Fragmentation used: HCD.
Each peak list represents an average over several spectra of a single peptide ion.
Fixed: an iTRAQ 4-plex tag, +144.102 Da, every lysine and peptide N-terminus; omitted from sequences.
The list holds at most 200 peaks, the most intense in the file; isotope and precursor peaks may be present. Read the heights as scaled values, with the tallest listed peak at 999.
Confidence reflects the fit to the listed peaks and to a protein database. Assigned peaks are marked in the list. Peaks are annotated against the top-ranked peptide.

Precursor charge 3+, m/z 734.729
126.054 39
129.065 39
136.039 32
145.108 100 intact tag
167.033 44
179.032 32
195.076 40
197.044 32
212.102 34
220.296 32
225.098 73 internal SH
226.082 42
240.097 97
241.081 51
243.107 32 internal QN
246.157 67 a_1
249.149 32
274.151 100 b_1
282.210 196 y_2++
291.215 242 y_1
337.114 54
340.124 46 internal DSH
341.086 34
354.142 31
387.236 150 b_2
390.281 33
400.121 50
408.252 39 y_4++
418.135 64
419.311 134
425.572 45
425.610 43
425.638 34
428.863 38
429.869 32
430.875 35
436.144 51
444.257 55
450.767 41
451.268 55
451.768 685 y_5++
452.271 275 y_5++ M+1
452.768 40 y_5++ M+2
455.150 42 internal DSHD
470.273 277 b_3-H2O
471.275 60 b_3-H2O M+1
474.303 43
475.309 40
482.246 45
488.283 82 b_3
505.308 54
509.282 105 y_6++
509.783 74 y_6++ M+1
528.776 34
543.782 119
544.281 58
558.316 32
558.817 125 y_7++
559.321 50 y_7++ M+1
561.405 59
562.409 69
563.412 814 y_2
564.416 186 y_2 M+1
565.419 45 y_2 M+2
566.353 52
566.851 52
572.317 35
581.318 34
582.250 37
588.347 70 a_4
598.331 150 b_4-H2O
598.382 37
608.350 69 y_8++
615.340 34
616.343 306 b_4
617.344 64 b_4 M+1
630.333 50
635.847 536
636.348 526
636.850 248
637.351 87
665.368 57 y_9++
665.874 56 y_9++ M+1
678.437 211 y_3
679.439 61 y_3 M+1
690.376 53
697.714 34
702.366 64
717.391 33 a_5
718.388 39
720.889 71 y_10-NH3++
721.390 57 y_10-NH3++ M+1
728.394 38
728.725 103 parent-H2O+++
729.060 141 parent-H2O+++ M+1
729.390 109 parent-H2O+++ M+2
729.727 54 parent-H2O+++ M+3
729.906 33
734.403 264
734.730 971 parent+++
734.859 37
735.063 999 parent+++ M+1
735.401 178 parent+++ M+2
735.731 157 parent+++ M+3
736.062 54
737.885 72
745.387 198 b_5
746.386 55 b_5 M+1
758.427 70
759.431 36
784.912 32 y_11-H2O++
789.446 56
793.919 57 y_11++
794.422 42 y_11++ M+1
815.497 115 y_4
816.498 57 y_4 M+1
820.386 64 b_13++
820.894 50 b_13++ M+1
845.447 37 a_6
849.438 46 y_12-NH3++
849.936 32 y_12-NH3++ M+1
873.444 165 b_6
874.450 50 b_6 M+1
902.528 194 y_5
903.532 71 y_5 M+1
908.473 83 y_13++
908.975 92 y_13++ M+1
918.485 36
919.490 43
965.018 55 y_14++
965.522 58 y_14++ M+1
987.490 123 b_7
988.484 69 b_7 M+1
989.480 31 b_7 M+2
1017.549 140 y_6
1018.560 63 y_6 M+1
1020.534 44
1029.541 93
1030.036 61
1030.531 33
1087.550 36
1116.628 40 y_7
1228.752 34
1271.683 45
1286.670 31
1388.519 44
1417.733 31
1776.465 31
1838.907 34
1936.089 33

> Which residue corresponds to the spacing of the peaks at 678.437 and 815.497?
The separation is 137.060, consistent with histidine (H) at residue mass 137.059.

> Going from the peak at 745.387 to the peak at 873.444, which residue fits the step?
The observed gap, 128.057, agrees with the residue mass of glutamine (Q), 128.059.

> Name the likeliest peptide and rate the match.
ELTQEQNVVDSHDKK, probability 0.99

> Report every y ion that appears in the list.
y1, y2, y3, y4, y5, y6, y7, y8, y9, y11, y13 and y14.

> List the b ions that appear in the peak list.
b1, b2, b3, b4, b5, b6, b7 and b13.

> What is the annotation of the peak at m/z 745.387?
That peak, m/z 745.387, is b_5: the first 5 residues (ELTQE), charge 1+.